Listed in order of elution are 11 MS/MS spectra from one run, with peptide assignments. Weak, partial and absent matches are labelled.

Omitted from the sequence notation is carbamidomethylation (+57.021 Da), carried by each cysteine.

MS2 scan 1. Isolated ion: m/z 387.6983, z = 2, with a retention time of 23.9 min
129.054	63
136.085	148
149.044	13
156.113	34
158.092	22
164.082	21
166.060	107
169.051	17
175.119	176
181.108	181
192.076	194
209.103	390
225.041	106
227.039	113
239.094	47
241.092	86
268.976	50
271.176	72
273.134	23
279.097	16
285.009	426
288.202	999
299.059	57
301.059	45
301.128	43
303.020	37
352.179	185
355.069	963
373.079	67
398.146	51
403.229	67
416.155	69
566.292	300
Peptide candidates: no reliable match

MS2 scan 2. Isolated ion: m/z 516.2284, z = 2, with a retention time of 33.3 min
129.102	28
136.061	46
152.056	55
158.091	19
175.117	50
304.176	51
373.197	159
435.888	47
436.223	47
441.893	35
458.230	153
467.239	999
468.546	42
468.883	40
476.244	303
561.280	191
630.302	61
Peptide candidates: no reliable match

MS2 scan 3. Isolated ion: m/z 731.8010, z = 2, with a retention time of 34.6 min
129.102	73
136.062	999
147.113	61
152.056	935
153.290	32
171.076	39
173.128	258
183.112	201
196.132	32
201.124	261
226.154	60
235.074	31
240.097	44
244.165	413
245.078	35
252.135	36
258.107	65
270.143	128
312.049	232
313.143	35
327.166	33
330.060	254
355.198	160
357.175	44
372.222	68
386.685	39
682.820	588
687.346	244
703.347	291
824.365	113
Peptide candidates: {"VTSSMSS[Phospho]PSM[Oxidation]QPK": "likely, 80%", "VTSSMS[Phospho]SPSM[Oxidation]QPK": "long shot, 10%", "VTS[Phospho]SM[Oxidation]SSPSMQPK": "long shot, 10%"}
These differ only in where the modification sits.
Peak annotations under the best match: 129.102: y1-H2O, 147.113: y1, 173.128: a2, 183.112: b2-H2O, 201.124: b2, 226.154: y2-H2O, 235.074: internal SM[Oxidation], 244.165: y2, 270.143: b3-H2O, 355.198: y3-NH3, 357.175: b4-H2O, 372.222: y3, 386.685: y7-H3PO4++, 682.820: parent-H3PO4++, 703.347: y6

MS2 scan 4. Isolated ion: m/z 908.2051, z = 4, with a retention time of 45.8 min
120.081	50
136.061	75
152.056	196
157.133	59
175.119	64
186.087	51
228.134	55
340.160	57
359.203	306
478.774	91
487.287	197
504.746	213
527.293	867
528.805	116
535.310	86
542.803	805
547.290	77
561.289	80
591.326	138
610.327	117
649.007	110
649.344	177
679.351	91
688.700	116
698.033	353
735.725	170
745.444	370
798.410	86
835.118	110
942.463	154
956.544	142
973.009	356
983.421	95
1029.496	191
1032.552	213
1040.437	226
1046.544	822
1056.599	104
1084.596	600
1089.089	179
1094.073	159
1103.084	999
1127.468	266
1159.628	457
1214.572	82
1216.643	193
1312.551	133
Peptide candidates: not identified

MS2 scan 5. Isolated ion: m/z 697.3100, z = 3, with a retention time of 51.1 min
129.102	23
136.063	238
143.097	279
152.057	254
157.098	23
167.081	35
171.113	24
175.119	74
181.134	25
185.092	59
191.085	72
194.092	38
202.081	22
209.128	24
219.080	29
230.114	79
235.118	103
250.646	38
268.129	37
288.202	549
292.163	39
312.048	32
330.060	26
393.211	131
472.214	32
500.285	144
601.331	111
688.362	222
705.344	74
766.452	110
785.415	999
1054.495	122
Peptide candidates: {"GLPHWNSQS[Phospho]SMPSTPDLR": "toss-up, 40%", "GLPHWNSQSS[Phospho]MPSTPDLR": "long shot, 30%", "GLPHWNS[Phospho]QSSMPSTPDLR": "long shot, 20%"}
These differ only in where the modification sits.
Peak annotations under the best match: 157.098: internal PS-CO, 167.081: internal PS-H2O, 171.113: b2, 175.119: y1, 185.092: internal PS, 191.085: internal SM-CO, 202.081: internal NS, 219.080: internal SM, 235.118: internal PH, 250.646: y4++, 288.202: y2, 292.163: y5-H2O++, 393.211: y7++, 500.285: y4, 601.331: y5, 688.362: y6, 705.344: b6, 785.415: y7

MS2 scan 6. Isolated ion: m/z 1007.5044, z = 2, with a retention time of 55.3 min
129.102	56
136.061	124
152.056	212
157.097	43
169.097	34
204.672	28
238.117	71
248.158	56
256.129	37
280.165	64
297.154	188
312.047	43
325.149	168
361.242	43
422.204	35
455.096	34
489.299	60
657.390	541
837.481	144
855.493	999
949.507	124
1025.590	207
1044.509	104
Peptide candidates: {"SPAS[Phospho]PLNNQGIPTPAQLTK": "very likely, 90%", "S[Phospho]PASPLNNQGIPTPAQLTK": "long shot, 10%"}
These differ only in where the modification sits.
Error: +0.5 ppm | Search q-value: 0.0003
Peak annotations under the best match: 129.102: y1-H2O, 157.097: a2, 169.097: internal PA, 238.117: b3-H2O, 248.158: y2, 256.129: b3, 297.154: internal PAQ, 325.149: b4-H3PO4, 361.242: y3, 422.204: b5-H3PO4, 489.299: y4, 657.390: y6, 837.481: y8-H2O, 855.493: y8, 1025.590: y10

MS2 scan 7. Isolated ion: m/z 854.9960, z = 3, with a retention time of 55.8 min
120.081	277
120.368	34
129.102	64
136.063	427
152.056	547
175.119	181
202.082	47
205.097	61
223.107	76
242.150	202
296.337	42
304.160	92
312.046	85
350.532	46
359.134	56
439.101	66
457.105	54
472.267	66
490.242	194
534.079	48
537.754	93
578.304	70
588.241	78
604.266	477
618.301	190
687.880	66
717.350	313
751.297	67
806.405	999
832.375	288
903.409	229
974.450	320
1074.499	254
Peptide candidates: unidentified

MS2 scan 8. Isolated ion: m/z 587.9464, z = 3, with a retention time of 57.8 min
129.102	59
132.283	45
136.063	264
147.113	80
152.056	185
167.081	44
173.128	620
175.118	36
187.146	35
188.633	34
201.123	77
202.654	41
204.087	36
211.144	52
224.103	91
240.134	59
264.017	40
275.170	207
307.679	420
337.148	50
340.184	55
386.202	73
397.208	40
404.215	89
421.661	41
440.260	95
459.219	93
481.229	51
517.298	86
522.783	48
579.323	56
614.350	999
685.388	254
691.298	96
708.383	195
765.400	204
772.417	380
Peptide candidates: no confident match

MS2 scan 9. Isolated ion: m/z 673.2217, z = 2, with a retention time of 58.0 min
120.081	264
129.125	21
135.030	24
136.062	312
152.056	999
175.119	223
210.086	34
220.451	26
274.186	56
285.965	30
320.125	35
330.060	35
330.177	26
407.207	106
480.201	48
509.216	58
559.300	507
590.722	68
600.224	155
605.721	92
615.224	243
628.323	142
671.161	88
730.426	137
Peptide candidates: not identified

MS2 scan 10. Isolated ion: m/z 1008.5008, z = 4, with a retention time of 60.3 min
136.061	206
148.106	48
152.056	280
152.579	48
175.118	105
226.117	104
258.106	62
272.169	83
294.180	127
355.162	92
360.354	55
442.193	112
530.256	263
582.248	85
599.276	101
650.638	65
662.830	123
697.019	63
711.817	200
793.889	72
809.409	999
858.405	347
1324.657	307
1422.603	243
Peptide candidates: {"SPQESALLFIPVHSPSTEGPQLPPVPAATQEKS[Phospho]PEER": "toss-up, 60%"}
Peak annotations: 175.118: y1, 226.117: internal PQ, 258.106: internal QE, 294.180: internal PPV, 355.162: internal PQE, 442.193: b4, 530.256: y4, 582.248: b6-H2O, 599.276: y5-H3PO4, 662.830: y12-H3PO4++, 711.817: y12++, 809.409: b8-NH3, 858.405: y15++, 1324.657: y12-H3PO4, 1422.603: y12

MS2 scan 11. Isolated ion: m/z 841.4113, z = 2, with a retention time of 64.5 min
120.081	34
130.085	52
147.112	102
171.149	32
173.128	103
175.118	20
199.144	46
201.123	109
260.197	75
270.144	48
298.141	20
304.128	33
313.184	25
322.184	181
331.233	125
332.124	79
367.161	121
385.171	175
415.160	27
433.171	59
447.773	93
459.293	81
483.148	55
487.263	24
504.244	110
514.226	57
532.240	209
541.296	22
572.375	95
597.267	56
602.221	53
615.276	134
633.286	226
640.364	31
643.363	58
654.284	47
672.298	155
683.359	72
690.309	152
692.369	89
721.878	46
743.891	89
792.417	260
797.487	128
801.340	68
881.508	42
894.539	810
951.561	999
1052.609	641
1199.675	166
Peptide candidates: {"SLS[Phospho]DFTGPPQLQALK": "near certain, 98%"}
Error: -2.6 ppm | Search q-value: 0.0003
Peak annotations: 120.081: imm. F, 130.085: y1-NH3, 147.112: y1, 173.128: a2, 201.123: b2, 260.197: y2, 270.144: b3-H3PO4, 313.184: internal LQA, 331.233: y3, 385.171: b4-H3PO4, 447.773: y8++, 459.293: y4, 483.148: b4, 532.240: b5-H3PO4, 572.375: y5, 633.286: b6-H3PO4, 690.309: b7-H3PO4, 692.369: y13-H3PO4++, 792.417: parent-H3PO4++, 797.487: y7, 894.539: y8, 951.561: y9, 1052.609: y10, 1199.675: y11

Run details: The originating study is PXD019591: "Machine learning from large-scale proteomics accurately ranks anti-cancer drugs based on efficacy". The sample was prepared from Homo sapiens. Recorded for this sample: material: cancer cell line. Digestion was done with trypsin. The experiment used Q Exactive Plus as its mass spectrometer.